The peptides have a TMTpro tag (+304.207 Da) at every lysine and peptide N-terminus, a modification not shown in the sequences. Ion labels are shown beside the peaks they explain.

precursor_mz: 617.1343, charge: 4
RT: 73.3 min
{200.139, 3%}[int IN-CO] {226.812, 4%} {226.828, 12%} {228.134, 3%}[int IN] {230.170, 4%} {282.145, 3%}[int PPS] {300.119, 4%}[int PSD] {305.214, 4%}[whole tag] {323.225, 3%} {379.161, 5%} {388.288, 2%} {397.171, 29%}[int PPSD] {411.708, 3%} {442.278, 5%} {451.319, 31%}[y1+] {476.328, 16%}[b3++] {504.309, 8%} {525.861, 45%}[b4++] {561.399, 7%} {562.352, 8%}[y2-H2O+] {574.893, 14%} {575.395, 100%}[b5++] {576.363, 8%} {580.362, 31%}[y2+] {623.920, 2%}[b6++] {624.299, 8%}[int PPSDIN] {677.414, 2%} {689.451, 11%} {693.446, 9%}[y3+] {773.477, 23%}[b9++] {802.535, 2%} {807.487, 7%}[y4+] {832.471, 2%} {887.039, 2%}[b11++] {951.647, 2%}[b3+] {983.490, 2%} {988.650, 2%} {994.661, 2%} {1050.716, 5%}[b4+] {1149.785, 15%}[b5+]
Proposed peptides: {"KITVVPPSDINLEK": "near certain, 99%"}
PTMs: only the fixed ones; Mass error: -0.2 ppm; Bond coverage: 9 of 13; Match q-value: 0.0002; Precursor neutral mass: 2464.508 Da; Residues whose order the peaks leave open: K1-T3, P7-D9
Probably co-isolated: VTALLTNM(ox)DQPLGR (3+, m/z 617.01): 442.28 y4+; 576.36 b3+; 689.45 b4+; 802.54 b5+

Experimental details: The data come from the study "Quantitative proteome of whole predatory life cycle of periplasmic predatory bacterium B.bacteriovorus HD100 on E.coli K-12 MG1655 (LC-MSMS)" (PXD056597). Material from Bdellovibrio bacteriovorus HD100 was analysed. Sample details: strain: HD100 and K-12 MG1655; material: cell pellet; genotype: wild type; medium: Ca/HEPES buffer. Proteins were digested with trypsin. Run on Orbitrap Fusion Lumos.